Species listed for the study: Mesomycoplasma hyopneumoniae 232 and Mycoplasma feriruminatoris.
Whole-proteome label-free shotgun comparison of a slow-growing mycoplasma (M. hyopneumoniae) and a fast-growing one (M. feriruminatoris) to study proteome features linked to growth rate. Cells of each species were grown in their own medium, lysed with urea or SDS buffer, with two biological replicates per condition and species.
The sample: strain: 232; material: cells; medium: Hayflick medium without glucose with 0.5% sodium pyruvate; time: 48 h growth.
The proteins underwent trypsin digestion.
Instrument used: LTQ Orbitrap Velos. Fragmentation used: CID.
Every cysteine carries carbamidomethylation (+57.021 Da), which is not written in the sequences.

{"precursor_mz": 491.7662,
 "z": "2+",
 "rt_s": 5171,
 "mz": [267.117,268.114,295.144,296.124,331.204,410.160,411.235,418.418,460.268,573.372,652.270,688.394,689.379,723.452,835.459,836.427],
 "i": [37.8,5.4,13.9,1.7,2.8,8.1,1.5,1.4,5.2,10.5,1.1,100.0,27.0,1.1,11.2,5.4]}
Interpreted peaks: 688.394 [y6] | 295.144 [b2] | 835.459 [y7] | 573.372 [y5] | 410.160 [b3] | 836.427 [b7] | 460.268 [y4]
Best candidate: FFDLEALK (prob. 0.99)
Mods: none
Calculated monoisotopic mass: 981.5171 Da
Precursor mass error: +0.7 ppm
Cleavages seen: 5 of 7
Protein: Uncharacterized protein (mhp493, Q600G2)
Protein positions: 219-226
Species: Mesomycoplasma hyopneumoniae